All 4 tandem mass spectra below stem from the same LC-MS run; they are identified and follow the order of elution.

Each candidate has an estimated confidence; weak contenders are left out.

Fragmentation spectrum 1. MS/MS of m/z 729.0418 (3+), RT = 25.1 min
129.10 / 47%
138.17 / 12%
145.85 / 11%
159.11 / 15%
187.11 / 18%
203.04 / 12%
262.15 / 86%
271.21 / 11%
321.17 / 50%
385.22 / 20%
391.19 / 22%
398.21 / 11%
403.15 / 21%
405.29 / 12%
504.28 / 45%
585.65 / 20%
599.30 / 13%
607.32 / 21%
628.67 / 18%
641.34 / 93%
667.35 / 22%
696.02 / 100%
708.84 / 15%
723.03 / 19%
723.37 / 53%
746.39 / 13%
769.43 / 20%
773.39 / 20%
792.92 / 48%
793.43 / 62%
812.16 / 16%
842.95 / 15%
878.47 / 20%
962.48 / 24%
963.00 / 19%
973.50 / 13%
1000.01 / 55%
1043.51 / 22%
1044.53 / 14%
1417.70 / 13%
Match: VSDEAVKKDSELDKHLESR
Certainty: firm, 99%
Theoretical neutral mass: 2184.1022 Da
Precursor mass error: +0.6 ppm
Matched intensity: 71%
Cleavages seen: 10 of 18
Fragment assignments:
- a2, 159.11
- b2, 187.11
- y2, 262.15
- y5²⁺, 321.17
- y6²⁺, 385.22
- y3, 391.19
- internal SDEA, 403.15
- y4, 504.28
- y10²⁺, 607.32
- y16³⁺, 628.67
- y5, 641.34
- y18³⁺, 696.02
- b13²⁺, 708.84
- precursor-H2O³⁺, 723.03
- precursor-NH3³⁺, 723.37
- y6, 769.43
- y13²⁺, 792.92
- y13²⁺ M+1, 793.43
- b17²⁺, 962.48
- y17²⁺, 1000.01

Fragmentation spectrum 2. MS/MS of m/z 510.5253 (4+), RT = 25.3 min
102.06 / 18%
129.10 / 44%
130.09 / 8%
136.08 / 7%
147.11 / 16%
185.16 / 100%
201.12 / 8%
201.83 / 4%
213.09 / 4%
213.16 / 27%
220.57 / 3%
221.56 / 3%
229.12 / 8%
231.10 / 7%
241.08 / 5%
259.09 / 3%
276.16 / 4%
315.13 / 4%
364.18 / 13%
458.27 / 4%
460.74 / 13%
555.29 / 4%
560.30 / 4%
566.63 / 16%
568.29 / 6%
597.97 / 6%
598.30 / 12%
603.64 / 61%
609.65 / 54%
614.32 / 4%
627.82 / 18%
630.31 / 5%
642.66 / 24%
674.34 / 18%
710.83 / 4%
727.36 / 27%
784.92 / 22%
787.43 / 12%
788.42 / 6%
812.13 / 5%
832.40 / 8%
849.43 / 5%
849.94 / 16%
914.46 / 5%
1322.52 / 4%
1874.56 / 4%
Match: LVEESVKHSDKLNGNLEK
Certainty: firm, 99%
Theoretical neutral mass: 2038.0695 Da
Precursor mass error: +1.3 ppm
Matched intensity: 62%
Cleavages seen: 11 of 17
Fragment assignments:
- Imm-E, 102.06
- y1-H2O, 129.10
- y1-NH3, 130.09
- y1, 147.11
- a2, 185.16
- internal VE-CO, 201.12
- b2, 213.16
- internal VE, 229.12
- y2, 276.16
- y8²⁺, 458.27
- y5, 560.30
- y15³⁺, 566.63
- y16³⁺, 609.65
- y11²⁺, 627.82
- y17³⁺, 642.66
- y6, 674.34
- y14²⁺, 784.92
- y7, 787.43

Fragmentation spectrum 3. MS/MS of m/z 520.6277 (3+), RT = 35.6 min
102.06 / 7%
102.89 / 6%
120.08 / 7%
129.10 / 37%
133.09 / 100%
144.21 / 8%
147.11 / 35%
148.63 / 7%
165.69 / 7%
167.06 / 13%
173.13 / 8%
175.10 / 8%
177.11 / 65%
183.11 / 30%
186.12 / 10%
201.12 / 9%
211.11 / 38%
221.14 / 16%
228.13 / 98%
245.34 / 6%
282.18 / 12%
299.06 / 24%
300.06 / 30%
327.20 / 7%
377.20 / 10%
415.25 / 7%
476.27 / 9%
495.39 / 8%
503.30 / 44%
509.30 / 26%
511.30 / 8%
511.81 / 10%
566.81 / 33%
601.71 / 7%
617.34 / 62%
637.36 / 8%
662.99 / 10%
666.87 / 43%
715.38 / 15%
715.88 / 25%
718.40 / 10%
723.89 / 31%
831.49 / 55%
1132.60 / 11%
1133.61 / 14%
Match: LNVTDSVINKVTEK
Certainty: firm, 99%
Theoretical neutral mass: 1558.8566 Da
Precursor mass error: +3.0 ppm
Matched intensity: 59%
Cleavages seen: 10 of 13
Fragment assignments:
- Imm-E, 102.06
- y1-H2O, 129.10
- y1, 147.11
- internal VT-CO, 173.13
- internal VT-H2O, 183.11
- internal VT, 201.12
- b2-NH3, 211.11
- b2, 228.13
- b3, 327.20
- y3, 377.20
- y4, 476.27
- y9²⁺, 509.30
- y10²⁺, 566.81
- y11²⁺, 617.34
- y12²⁺, 666.87
- y13-NH3²⁺, 715.38
- y13-NH3²⁺ M+1, 715.88
- y6, 718.40
- y13²⁺, 723.89
- y7, 831.49
- y10, 1132.60
- y10 M+1, 1133.61

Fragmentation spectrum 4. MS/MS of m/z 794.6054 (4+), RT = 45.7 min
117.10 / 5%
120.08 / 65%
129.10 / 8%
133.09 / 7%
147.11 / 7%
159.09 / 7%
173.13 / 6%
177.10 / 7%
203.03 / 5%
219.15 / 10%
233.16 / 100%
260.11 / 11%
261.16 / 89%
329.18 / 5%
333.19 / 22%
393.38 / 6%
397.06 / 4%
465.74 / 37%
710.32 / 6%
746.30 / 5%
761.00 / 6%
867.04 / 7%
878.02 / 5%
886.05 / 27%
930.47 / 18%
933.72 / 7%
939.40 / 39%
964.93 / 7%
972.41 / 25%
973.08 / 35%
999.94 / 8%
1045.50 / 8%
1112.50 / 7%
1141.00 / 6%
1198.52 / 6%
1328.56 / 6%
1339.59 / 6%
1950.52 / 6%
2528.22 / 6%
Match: LFVC(cam)GGFDGSHAISC(cam)VEMYDPTRNEWK
Certainty: good, 90%
Theoretical neutral mass: 3174.3998 Da
Precursor mass error: -2.3 ppm
Matched intensity: 76%
Cleavages seen: 10 of 26
Fragment assignments:
- Imm-F, 120.08
- y1-H2O, 129.10
- y1, 147.11
- Imm-W, 159.09
- a2, 233.16
- internal VC(cam), 260.11
- b2, 261.16
- y2, 333.19
- y7²⁺, 465.74
- y22³⁺, 867.04
- y23³⁺, 886.05
- y7, 930.47
- y24³⁺, 939.40
- y25³⁺, 972.41
- y16²⁺, 999.94
- y8, 1045.50
- y23²⁺, 1328.56
- y10, 1339.59

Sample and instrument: The sample analysed here came from Homo sapiens. Sample conditions: strain: HEK293; material: cells; extract: anti-FLAG immunoprecipitate. The digestion used trypsin. The experiment used HCD for fragmentation.